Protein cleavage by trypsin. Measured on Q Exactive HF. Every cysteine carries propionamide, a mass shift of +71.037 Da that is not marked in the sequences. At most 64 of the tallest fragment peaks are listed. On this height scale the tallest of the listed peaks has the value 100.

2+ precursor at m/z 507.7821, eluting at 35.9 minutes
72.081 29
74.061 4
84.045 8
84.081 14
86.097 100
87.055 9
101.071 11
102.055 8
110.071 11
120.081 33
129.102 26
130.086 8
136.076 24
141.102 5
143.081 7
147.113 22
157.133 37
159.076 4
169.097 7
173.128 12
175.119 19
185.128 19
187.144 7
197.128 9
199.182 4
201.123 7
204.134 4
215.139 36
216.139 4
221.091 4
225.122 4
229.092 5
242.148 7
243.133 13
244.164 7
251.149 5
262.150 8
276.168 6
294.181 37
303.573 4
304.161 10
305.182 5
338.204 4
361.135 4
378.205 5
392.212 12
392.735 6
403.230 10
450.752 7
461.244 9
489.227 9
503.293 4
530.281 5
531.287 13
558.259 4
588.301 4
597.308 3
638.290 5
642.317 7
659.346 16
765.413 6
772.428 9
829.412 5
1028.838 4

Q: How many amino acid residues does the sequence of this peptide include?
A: Number of residues: 8.

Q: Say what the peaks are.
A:
y1 +R 175.119
y2 +E 304.161
y3 +V 403.230
y4 +Q 531.287
y5 +Q 659.346
y6 +L 772.428
b2 +EL 243.133
y5-NH3 642.317
y6-NH3^2 378.205
b2-H2O 225.122
b3-H2O 338.204
a1 102.055
a2 215.139
V immonium 72.081
E-H2O immonium 84.045
L/I immonium 86.097
Q immonium 101.071

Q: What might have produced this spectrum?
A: ELLQQVER (confidence 0.99)

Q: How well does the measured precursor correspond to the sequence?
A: The calculated m/z is 507.7826, so the error is -0.9 ppm.

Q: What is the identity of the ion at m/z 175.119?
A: Peak m/z 175.119 -> y1: the last residue (R), charge 1+.

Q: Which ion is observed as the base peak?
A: The m/z 86.097 peak is L/I immonium, meaning the immonium ion of leucine or isoleucine.